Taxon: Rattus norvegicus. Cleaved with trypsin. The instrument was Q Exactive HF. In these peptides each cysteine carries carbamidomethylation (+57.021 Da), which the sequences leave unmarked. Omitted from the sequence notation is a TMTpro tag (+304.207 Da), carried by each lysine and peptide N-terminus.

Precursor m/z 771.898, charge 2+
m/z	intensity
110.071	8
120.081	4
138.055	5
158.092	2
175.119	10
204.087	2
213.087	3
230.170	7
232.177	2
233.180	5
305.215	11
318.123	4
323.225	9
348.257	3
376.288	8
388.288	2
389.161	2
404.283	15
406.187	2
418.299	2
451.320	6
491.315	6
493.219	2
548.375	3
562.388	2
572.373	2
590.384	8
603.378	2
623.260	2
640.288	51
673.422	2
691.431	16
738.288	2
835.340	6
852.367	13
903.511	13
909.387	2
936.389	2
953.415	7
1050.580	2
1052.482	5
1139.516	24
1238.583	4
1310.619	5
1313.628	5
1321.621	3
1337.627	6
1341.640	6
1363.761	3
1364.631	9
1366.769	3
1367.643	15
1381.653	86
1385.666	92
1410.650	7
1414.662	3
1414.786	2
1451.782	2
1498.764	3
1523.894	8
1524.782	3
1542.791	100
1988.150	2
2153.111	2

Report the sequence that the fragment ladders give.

Precursor record: m/z 771.898 | charge 2+ | neutral mass 1541.781 Da.

From a start of water plus a proton (19.018), the y ions read from the C-terminal end:
y1 175.119: +156.101 = R
y3 406.187: +231.068 = perhaps A + C(+57.02) (order unknown)
y4 493.219: +87.032 = S
y5 640.288: +147.069 = F
y7 852.367: +212.079 = perhaps D + P (order unknown)
y8 953.415: +101.048 = T
y9 1052.482: +99.067 = V
y10 1139.516: +87.034 = S
What is left from the last y ion to MH+: 403.27 = V with the terminal +304.21

Take a proton (1.007) as the start and read the b series from the N-terminus:
b1 404.283: +403.276 = V with the terminal +304.21
b2 491.315: +87.032 = S
b3 590.384: +99.069 = V
b4 691.431: +101.047 = T
b6 903.511: +212.080 = perhaps D + P (order unknown)
b7 1050.580: +147.069 = F

So far the sequence reads VSVT[212.080]FS[231.068]R, with masses in place of the unread parts.

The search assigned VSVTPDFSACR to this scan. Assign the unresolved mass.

212.080 = PD (calculated 212.080)
231.068 = AC(cam) (calculated 231.068)
The peptide's calculated mass is 1541.783 Da.

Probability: 0.99
Ions assigned: 120.08: immonium F; 158.09: y(1)-17; 175.12: y(1); 305.22: whole tag; 318.12: y(2)-17; 376.29: a(1); 389.16: y(3)-17; 404.28: b(1); 406.19: y(3); 491.32: b(2); 493.22: y(4); 562.39: a(3); 572.37: b(3)-18; 590.38: b(3); 623.26: y(5)-17; 640.29: y(5); 673.42: b(4)-18; 691.43: b(4); 738.29: y(6)-17; 835.34: y(7)-17; 852.37: y(7); 903.51: b(6); 936.39: y(8)-17; 953.42: y(8); 1050.58: b(7); 1052.48: y(9); 1139.52: y(10); 1542.79: prec